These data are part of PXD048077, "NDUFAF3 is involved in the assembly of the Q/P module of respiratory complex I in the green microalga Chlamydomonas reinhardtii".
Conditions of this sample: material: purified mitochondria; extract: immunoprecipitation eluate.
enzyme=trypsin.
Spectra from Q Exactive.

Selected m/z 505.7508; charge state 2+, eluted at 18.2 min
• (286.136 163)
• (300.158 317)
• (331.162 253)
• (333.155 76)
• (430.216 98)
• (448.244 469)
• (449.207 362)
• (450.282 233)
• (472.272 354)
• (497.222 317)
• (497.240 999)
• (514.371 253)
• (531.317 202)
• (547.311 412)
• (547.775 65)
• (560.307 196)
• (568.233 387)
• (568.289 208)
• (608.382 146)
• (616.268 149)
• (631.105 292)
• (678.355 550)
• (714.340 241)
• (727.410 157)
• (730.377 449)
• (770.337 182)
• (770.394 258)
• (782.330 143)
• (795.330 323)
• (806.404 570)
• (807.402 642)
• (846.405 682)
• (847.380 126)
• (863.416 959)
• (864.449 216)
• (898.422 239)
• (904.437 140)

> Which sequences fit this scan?
FGQMVAETK
Estimated confidence: 99%
Also possible: none

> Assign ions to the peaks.
- 497.24: precursor-NH3++
- 863.42: y8+
- 846.41: y8-NH3+
- 806.40: y7+
- 678.36: y6+
- 448.24: y4+
- 547.31: y5+
- 300.16: internal VAE
- 331.16: y6-NH3++
- 847.38: b8-NH3+
- 333.16: b3+

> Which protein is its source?
Peptidase M16C associated domain-containing protein (CHLRE_01g020918v5, A0A2K3E651), residues 759 to 767.

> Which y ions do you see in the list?
y4, y5, y6, y7 and y8.